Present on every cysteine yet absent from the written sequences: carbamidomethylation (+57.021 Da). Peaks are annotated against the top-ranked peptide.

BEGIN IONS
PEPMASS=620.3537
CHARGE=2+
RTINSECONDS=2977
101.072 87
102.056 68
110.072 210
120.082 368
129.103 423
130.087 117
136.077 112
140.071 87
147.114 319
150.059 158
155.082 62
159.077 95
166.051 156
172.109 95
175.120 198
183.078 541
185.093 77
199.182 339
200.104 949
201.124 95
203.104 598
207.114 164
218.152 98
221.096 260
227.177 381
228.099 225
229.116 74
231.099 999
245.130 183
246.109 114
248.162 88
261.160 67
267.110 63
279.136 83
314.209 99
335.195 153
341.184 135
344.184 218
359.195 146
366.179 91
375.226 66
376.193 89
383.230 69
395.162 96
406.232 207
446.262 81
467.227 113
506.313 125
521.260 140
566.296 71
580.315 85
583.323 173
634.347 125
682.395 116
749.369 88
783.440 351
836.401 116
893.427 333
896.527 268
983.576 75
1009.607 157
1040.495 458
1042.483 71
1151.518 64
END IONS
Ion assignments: y1 +K 147.11, y2 +A 218.15, y4 +EV 446.26, y5 +H 583.32, y6 +V 682.40, y7 +T 783.44, y8 +L 896.53, y9 +I 1009.61, b2 +TE 231.10, b3 +I 344.18, y1-18 129.10, y1-17 130.09, y2-17 201.12, y5-17 566.30, a2 203.10, int. LTV 314.21, int. VHE 366.18, int. TVHE 467.23, immonium E 102.06, immonium H 110.07
Suggested sequence: TEILTVHEVAK [0.99]
Mods: none
Precursor error: +4.7 ppm
Matched intensity: 38%
Bond coverage: 8 of 10
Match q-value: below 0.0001
Source protein: Ssz1p (SSZ1, Q5A678)
Position in protein: 106-116
Species: Candida albicans
Order not fixed by the main ion series: T1-E2, E8-V9

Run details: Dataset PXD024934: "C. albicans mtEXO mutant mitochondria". The analysed material came from Candida albicans. Recorded for this sample: material: isolated mitochondria; extract: FASP trypsin digest. Digestion enzyme: trypsin. Tandem mass spectra were obtained on LTQ Orbitrap Elite by means of HCD fragmentation.